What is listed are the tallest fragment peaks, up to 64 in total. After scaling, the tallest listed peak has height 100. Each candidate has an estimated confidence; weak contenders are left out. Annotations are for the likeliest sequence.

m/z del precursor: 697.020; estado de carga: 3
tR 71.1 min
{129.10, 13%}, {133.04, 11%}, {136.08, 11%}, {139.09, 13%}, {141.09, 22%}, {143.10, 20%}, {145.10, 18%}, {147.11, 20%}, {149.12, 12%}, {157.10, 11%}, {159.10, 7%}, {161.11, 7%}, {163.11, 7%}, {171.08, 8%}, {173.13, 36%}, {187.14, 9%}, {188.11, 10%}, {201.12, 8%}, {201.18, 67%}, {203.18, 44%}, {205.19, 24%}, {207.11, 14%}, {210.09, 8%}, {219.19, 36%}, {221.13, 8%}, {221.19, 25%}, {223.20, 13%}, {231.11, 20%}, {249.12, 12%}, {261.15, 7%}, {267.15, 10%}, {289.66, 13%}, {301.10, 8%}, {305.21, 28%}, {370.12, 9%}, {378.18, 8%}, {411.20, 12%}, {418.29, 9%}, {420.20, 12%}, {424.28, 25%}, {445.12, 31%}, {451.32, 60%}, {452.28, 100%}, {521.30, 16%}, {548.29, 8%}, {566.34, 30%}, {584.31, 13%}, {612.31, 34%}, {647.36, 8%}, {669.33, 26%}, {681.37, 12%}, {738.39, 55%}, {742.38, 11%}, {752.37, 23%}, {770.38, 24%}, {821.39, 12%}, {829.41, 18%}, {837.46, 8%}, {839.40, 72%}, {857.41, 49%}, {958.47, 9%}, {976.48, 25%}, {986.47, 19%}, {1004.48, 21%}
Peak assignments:
internal VG-CO	129.10
C(cam) immonium	133.04
internal VG	157.10
internal TV-CO	173.13
internal TV	201.12
internal FT-CO	221.13
internal FT-H2O	231.11
internal FT	249.12
whole tag	305.21
a1	424.28
y1	451.32
b1	452.28
y2	566.34
a2	584.31
b2	612.31
b3	669.33
y3	681.37
y4	738.39
a4	742.38
b4-H2O	752.37
b4	770.38
a5	829.41
y5	837.46
b5-H2O	839.40
b5	857.41
a6	976.48
b6-H2O	986.47
b6	1004.48
Peptide call: [iTRAQ8plex]-FC[Carbamidomethyl]GTSFFTVGDDK[iTRAQ8plex]
Reliability: 99%
Mods: an iTRAQ 8-plex tag on the N-terminus, carbamidomethylation on C2 and an iTRAQ 8-plex tag on K13; Calculated mass: 2088.0448 Da; Bonds covered: 11 of 12; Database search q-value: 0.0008; Precursor neutral mass: 2088.038 Da

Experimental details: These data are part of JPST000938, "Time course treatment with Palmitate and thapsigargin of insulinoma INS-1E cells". In terms of species, the sample is from Rattus rattus. Experimental condition: material: INS-1E insulinoma cells; strain: INS-1E. Proteins were digested with trypsin. The fragmentation method was HCD, and the measurements were made on LTQ Orbitrap Velos.